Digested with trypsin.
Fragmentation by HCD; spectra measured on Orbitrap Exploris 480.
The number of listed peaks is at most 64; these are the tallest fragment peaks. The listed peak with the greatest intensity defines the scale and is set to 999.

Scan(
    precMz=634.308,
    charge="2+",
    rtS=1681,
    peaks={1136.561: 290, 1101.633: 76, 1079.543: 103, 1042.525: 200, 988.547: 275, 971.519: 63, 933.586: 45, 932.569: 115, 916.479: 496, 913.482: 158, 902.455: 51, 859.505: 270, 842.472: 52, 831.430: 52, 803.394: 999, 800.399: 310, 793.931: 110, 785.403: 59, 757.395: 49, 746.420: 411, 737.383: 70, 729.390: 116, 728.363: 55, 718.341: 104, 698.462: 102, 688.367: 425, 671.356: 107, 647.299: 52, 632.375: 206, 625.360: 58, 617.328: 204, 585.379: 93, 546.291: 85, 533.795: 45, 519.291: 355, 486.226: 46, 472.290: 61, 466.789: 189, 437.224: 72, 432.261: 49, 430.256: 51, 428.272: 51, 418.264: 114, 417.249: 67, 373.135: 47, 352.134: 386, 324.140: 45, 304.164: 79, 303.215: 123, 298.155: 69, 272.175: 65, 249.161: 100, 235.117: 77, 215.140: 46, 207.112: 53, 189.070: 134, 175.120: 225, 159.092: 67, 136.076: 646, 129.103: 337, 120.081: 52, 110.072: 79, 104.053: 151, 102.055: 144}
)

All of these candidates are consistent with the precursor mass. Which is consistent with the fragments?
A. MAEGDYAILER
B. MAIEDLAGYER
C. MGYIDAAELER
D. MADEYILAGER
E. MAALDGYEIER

Best fit: C
b and y ions matched: 4 for A, 3 for B, 12 for C, 3 for D and 5 for E.

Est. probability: 99%
Fragment ions: {"y7": 803.394, "immonium Y": 136.076, "y8": 916.479, "y6": 688.367, "b3": 352.134, "y10": 1136.561, "y1": 175.120, "y5": 617.328, "immonium M": 104.053, "immonium E": 102.055, "b2": 189.070, "y9": 1079.543, "y4": 546.291, "y2": 304.164, "y3": 417.249, "a3": 324.140}
Probably mixed in: KWLGADEIELNISEKR (3+), giving y2 303.215, y3 432.261, y4 519.291, y5 632.375, b6 671.356, y6 746.420, b7 800.399, y7 859.505, b8 913.482, y8 988.547, b9 1042.525, y9 1101.633